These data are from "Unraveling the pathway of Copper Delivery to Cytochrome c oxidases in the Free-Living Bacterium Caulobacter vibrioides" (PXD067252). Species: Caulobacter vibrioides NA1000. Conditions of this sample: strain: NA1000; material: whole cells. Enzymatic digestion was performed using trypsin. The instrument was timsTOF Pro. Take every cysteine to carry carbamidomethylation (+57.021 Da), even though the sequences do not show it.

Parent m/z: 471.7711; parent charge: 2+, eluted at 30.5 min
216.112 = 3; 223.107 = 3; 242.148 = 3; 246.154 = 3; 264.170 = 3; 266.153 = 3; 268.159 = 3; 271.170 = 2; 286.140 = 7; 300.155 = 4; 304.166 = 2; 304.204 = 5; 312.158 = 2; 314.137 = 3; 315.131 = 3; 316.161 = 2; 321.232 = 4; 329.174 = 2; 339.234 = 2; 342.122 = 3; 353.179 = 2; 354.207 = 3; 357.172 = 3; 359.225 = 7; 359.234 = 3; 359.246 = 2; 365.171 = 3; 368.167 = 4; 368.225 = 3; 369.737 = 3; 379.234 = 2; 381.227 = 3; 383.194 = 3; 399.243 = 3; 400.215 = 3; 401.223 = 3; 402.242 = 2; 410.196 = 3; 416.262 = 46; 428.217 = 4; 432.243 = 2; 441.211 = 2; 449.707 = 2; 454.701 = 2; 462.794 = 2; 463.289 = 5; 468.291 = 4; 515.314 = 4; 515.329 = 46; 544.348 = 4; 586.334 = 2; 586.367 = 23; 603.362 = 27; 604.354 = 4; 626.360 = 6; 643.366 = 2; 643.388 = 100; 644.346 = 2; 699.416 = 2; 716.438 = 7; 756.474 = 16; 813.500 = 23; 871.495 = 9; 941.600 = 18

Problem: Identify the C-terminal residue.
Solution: R (arginine).

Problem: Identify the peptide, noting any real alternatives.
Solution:
1. ADLGAVGALR, probability 99%

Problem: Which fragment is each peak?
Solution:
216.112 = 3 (?); 223.107 = 3 (?); 242.148 = 3 (int(LGA)); 246.154 = 3 (?); 264.170 = 3 (?); 266.153 = 3 (?); 268.159 = 3 (?); 271.170 = 2 (?); 286.140 = 7 (int(DLG)); 300.155 = 4 (b3); 304.166 = 2 (?); 304.204 = 5 (?); 312.158 = 2 (?); 314.137 = 3 (?); 315.131 = 3 (?); 316.161 = 2 (?); 321.232 = 4 (?); 329.174 = 2 (?); 339.234 = 2 (?); 342.122 = 3 (?); 353.179 = 2 (?); 354.207 = 3 (?); 357.172 = 3 (b4); 359.225 = 7 (?); 359.234 = 3 (y3); 359.246 = 2 (?); 365.171 = 3 (?); 368.167 = 4 (?); 368.225 = 3 (?); 369.737 = 3 (?); 379.234 = 2 (?); 381.227 = 3 (?); 383.194 = 3 (?); 399.243 = 3 (?); 400.215 = 3 (?); 401.223 = 3 (?); 402.242 = 2 (?); 410.196 = 3 (?); 416.262 = 46 (y4); 428.217 = 4 (b5); 432.243 = 2 (?); 441.211 = 2 (?); 449.707 = 2 (?); 454.701 = 2 (?); 462.794 = 2 (?); 463.289 = 5 (?); 468.291 = 4 (?); 515.314 = 4 (?); 515.329 = 46 (y5); 544.348 = 4 (?); 586.334 = 2 (?); 586.367 = 23 (y6); 603.362 = 27 (?); 604.354 = 4 (?); 626.360 = 6 (y7-NH3); 643.366 = 2 (?); 643.388 = 100 (y7); 644.346 = 2 (?); 699.416 = 2 (?); 716.438 = 7 (?); 756.474 = 16 (y8); 813.500 = 23 (?); 871.495 = 9 (y9); 941.600 = 18 (?)

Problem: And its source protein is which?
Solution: Dehydrogenase with MaoC-like domain/dehydrogenase with MaoC-like domain (CCNA_03771, A0A0H3CE00), residues 298 to 307.

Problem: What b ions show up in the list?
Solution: b3, b4 and b5.

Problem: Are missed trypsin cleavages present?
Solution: No site was missed.

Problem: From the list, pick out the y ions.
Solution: y3, y4, y5, y6, y7, y8 and y9.